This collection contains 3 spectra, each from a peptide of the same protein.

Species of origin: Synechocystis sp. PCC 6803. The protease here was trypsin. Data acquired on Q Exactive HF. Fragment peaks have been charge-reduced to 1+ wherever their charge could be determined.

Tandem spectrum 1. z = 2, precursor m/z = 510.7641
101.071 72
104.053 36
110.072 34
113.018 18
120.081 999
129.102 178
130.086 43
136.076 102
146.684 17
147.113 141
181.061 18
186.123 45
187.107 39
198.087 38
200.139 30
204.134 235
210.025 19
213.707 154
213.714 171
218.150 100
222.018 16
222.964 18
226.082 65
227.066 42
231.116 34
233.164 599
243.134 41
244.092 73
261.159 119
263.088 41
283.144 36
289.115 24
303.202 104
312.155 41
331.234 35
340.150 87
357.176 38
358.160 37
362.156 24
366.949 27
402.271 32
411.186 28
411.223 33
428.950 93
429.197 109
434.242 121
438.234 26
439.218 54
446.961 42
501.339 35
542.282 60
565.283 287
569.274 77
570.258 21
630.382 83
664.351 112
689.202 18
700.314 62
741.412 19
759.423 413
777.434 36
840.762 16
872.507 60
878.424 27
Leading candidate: QDLVMMVGK
P(correct): 99%
Next best: none found
Fragment annotation:
101.071 72 a_1
104.053 36 imm(M)
110.072 34 ?
113.018 18 ?
120.081 999 ?
129.102 178 y_1-H2O
130.086 43 y_1-NH3
136.076 102 ?
146.684 17 ?
147.113 141 y_1
181.061 18 ?
186.123 45 y_2-H2O
187.107 39 y_2-NH3
198.087 38 ?
200.139 30 ?
204.134 235 y_2
210.025 19 ?
213.707 154 ?
213.714 171 ?
218.150 100 ?
222.018 16 ?
222.964 18 ?
226.082 65 b_2-H2O
227.066 42 b_2-NH3
231.116 34 ?
233.164 599 ?
243.134 41 ?
244.092 73 b_2
261.159 119 ?
263.088 41 ?
283.144 36 y_5++
289.115 24 ?
303.202 104 y_3
312.155 41 ?
331.234 35 ?
340.150 87 b_3-NH3
357.176 38 b_3
358.160 37 ?
362.156 24 internal VMM
366.949 27 ?
402.271 32 ?
411.186 28 ?
411.223 33 ?
428.950 93 ?
429.197 109 ?
434.242 121 y_4
438.234 26 b_4-H2O
439.218 54 b_4-NH3
446.961 42 ?
501.339 35 ?
542.282 60 ?
565.283 287 y_5
569.274 77 b_5-H2O
570.258 21 b_5-NH3
630.382 83 ?
664.351 112 y_6
689.202 18 ?
700.314 62 b_6-H2O
741.412 19 ?
759.423 413 ?
777.434 36 y_7
840.762 16 ?
872.507 60 ?
878.424 27 ?

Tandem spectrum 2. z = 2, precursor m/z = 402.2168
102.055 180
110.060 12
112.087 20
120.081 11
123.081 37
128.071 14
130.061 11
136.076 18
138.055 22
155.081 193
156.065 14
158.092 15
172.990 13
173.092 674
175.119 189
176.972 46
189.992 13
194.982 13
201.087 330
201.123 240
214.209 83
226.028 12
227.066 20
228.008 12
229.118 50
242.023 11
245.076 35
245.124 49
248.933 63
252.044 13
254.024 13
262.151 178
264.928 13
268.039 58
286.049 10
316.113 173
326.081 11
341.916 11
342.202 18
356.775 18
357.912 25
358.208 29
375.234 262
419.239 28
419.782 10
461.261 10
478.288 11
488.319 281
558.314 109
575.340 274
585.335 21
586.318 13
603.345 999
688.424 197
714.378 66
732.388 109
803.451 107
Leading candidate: AEDLLSR
P(correct): 99%
Next best: none found
Fragment annotation:
102.055 180 imm(E)
110.060 12 ?
112.087 20 imm(R-NH3)
120.081 11 ?
123.081 37 ?
128.071 14 ?
130.061 11 ?
136.076 18 ?
138.055 22 ?
155.081 193 ?
156.065 14 ?
158.092 15 y_1-NH3
172.990 13 ?
173.092 674 a_2
175.119 189 y_1
176.972 46 ?
189.992 13 ?
194.982 13 ?
201.087 330 b_2
201.123 240 internal LS
214.209 83 ?
226.028 12 ?
227.066 20 internal ED-H2O
228.008 12 ?
229.118 50 internal DL
242.023 11 ?
245.076 35 internal ED
245.124 49 y_2-NH3
248.933 63 ?
252.044 13 ?
254.024 13 ?
262.151 178 y_2
264.928 13 ?
268.039 58 ?
286.049 10 ?
316.113 173 b_3
326.081 11 ?
341.916 11 ?
342.202 18 internal DLL
356.775 18 ?
357.912 25 ?
358.208 29 y_3-NH3
375.234 262 y_3
419.239 28 ?
419.782 10 ?
461.261 10 ?
478.288 11 ?
488.319 281 y_4
558.314 109 ?
575.340 274 ?
585.335 21 y_5-H2O
586.318 13 y_5-NH3
603.345 999 y_5
688.424 197 ?
714.378 66 y_6-H2O
732.388 109 y_6
803.451 107 ?

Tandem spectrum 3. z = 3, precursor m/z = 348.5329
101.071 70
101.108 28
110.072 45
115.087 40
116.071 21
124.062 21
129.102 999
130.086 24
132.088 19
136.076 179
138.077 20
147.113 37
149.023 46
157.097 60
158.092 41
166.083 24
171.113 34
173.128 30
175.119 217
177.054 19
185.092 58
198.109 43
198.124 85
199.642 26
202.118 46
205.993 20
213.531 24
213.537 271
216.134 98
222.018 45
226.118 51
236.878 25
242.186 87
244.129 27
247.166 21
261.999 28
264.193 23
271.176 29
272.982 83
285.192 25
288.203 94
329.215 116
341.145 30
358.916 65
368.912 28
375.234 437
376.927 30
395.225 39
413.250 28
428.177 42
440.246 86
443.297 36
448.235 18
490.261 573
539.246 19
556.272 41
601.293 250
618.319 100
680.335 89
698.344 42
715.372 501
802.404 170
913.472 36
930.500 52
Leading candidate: IKSPQDSIR
P(correct): 99%
Next best: none found
Fragment annotation:
101.071 70 imm(Q)
101.108 28 imm(K)
110.072 45 ?
115.087 40 ?
116.071 21 ?
124.062 21 ?
129.102 999 ?
130.086 24 ?
132.088 19 ?
136.076 179 ?
138.077 20 ?
147.113 37 ?
149.023 46 ?
157.097 60 internal SP-CO
158.092 41 y_1-NH3
166.083 24 ?
171.113 34 ?
173.128 30 ?
175.119 217 y_1
177.054 19 ?
185.092 58 internal SP
198.109 43 ?
198.124 85 internal PQ-CO
199.642 26 ?
202.118 46 ?
205.993 20 ?
213.531 24 ?
213.537 271 ?
216.134 98 internal KS
222.018 45 ?
226.118 51 internal PQ
236.878 25 ?
242.186 87 b_2
244.129 27 ?
247.166 21 ?
261.999 28 ?
264.193 23 ?
271.176 29 y_2-NH3
272.982 83 ?
285.192 25 ?
288.203 94 y_2
329.215 116 b_3
341.145 30 internal PQD
358.916 65 ?
368.912 28 ?
375.234 437 y_3
376.927 30 ?
395.225 39 ?
413.250 28 ?
428.177 42 internal SPQD
440.246 86 ?
443.297 36 ?
448.235 18 ?
490.261 573 y_4
539.246 19 ?
556.272 41 ?
601.293 250 y_5-NH3
618.319 100 y_5
680.335 89 ?
698.344 42 y_6-NH3
715.372 501 y_6
802.404 170 y_7
913.472 36 y_8-NH3
930.500 52 y_8

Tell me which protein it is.
Slr1102 protein (slr1102, P72746).

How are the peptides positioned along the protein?
IKSPQDSIR (519-527), AEDLLSR (565-571), QDLVMMVGK (704-712).

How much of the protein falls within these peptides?
The coverage comes to 25 of 853 residues, or 3%.